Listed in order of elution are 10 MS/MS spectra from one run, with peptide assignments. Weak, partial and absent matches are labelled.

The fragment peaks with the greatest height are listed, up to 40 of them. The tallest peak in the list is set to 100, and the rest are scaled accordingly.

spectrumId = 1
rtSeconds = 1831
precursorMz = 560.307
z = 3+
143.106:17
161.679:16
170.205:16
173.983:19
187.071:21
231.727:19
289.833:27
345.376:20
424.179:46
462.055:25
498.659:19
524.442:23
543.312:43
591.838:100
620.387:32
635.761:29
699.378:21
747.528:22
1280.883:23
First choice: [-17.0265]-QAVTNPHNTLFAVKR (high, 90%)
Theoretical neutral mass: 1677.8951 Da; Matched intensity: 36%
Peak labels: 543.31 is y9(2+); 591.84 is y10(2+); 620.39 is y5; 699.38 is y12(2+)

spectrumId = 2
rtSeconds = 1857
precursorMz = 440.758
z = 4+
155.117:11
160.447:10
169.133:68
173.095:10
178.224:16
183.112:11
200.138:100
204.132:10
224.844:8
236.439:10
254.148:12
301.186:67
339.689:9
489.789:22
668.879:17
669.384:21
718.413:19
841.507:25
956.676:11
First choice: NIPVGSTIHGIELKPGK (high, 90%)
Theoretical neutral mass: 1758.9992 Da; Matched intensity: 64%
Peak labels: 200.14 is a2; 204.13 is y2; 254.15 is internal-PVG; 301.19 is y3; 489.79 is y9(2+); 668.88 is y13(2+); 669.38 is y13(2+) 13C; 718.41 is y14(2+); 841.51 is y8

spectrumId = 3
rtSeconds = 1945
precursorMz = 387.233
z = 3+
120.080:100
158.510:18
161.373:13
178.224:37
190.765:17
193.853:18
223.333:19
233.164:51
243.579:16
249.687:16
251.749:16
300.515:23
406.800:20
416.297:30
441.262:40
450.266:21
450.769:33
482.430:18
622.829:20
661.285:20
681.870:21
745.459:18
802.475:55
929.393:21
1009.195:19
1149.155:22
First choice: FIPGTLDKLR (high, 90%)
Theoretical neutral mass: 1158.6761 Da; Matched intensity: 48%
Peak labels: 120.08 is imm(F); 233.16 is a2; 300.52 is y8(3+); 416.30 is y3; 441.26 is y8-H2O(2+); 450.27 is y8(2+); 745.46 is y6; 802.48 is y7

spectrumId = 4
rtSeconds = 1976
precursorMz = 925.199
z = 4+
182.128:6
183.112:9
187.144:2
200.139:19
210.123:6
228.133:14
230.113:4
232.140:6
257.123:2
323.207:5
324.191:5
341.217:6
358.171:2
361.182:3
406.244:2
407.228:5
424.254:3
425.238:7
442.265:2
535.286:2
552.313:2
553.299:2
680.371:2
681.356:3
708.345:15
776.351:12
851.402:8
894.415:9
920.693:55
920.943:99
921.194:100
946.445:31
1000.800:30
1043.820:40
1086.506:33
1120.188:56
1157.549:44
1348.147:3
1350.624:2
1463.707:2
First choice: QVLTQQYGVESSRVDSVGYGETRPVADNATEEGR (high, 90%)
Theoretical neutral mass: 3696.7616 Da; Matched intensity: 76%
Peak labels: 200.14 is a2; 210.12 is b2-H2O; 228.13 is b2; 230.11 is internal-TQ; 232.14 is y2; 257.12 is internal-QQ; 323.21 is b3-H2O; 324.19 is b3-NH3; 341.22 is b3; 358.17 is internal-TQQ; 361.18 is y3; 424.25 is b4-H2O; 425.24 is b4-NH3; 442.27 is b4; 552.31 is b5-H2O; 553.30 is b5-NH3; 680.37 is b6-H2O; 681.36 is b6-NH3; 708.35 is y13(2+); 776.35 is y7; 851.40 is y24(3+); 894.42 is y25(3+); 920.69 is prec-H2O(4+); 920.94 is prec-NH3(4+); 921.19 is prec-NH3(4+) 13C; 946.45 is y27(3+); 1000.80 is y28(3+); 1157.55 is y32(3+)

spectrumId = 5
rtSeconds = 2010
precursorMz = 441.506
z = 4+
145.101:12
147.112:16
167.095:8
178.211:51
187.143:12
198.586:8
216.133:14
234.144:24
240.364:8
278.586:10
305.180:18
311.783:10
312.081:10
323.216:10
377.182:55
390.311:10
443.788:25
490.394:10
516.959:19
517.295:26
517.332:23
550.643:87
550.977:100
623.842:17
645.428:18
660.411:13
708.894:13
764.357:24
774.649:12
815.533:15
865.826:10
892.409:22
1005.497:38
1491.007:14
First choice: ITTRFEEAGLKIVASK (very high, 99%)
Theoretical neutral mass: 1761.9989 Da; Matched intensity: 61%
Peak labels: 147.11 is y1; 187.14 is a2; 216.13 is y2-H2O; 234.14 is y2; 305.18 is y3; 323.22 is y6(2+); 443.79 is y9(2+); 516.96 is y14(3+); 517.30 is y14(3+) 13C; 517.33 is y5; 550.64 is y15(3+); 550.98 is y15(3+) 13C; 623.84 is b11(2+); 645.43 is y6; 815.53 is y8; 1005.50 is b9

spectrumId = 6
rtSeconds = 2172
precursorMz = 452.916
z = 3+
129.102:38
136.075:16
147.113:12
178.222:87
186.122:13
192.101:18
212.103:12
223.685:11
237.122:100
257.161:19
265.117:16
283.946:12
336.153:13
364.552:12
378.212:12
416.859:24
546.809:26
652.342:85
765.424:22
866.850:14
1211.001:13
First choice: TYAAGKIPGGFFK (high, 90%)
Theoretical neutral mass: 1355.7238 Da; Matched intensity: 65%
Peak labels: 129.10 is y1-H2O; 136.08 is imm(Y); 147.11 is y1; 186.12 is internal-GK; 212.10 is internal-PGG; 237.12 is a2; 257.16 is internal-AGK; 265.12 is b2; 336.15 is b3; 546.81 is y11(2+); 652.34 is y6; 765.42 is y7

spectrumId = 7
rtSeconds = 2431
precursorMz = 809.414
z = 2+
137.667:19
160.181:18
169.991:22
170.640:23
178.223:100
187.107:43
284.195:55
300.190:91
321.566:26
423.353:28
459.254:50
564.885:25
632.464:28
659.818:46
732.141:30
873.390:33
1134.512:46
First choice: SVLLANFNADNPQSK (high, 90%)
Theoretical neutral mass: 1616.8158 Da; Matched intensity: 40%
Peak labels: 187.11 is b2; 300.19 is b3; 459.25 is y4; 659.82 is y12(2+); 1134.51 is y10

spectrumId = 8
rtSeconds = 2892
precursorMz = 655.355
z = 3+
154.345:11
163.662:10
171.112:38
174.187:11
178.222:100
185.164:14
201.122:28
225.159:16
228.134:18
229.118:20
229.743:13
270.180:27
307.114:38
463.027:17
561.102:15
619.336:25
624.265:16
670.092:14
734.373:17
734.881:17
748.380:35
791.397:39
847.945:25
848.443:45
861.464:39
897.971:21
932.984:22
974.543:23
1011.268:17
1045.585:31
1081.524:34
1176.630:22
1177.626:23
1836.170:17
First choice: VAVLNYQMALLESDAAKK (very high, 99%)
Theoretical neutral mass: 1963.0448 Da; Matched intensity: 50%
Peak labels: 171.11 is b2; 270.18 is b3; 619.34 is y6; 734.37 is y13(2+); 734.88 is y13(2+) 13C; 748.38 is y7; 791.40 is y14(2+); 847.95 is y15(2+); 848.44 is y15(2+) 13C; 861.46 is y8; 932.98 is y17(2+); 974.54 is y9; 1045.59 is y10; 1176.63 is y11; 1177.63 is y11 13C

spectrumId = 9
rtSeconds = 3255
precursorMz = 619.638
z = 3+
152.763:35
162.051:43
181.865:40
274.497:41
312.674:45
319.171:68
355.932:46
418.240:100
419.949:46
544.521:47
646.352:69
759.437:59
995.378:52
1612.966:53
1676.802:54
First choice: LYDTQENAYLDLVSGR (high, 90%)
Theoretical neutral mass: 1855.8952 Da; Matched intensity: 37%
Peak labels: 319.17 is y3; 418.24 is y4; 646.35 is y6; 759.44 is y7

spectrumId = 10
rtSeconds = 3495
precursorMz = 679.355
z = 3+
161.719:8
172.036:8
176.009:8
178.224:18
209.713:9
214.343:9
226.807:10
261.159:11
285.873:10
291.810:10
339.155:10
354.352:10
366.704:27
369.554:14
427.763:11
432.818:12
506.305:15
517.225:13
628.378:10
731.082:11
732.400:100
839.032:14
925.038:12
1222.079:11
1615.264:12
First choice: LFSVNQTTAENVPELFAR (low, 60%)
Peak labels: 261.16 is b2; 366.70 is y6(2+); 506.31 is y4; 732.40 is y6

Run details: The peptides come from proteins digested with trypsin. Acquisition: HCD on Orbitrap Fusion Lumos.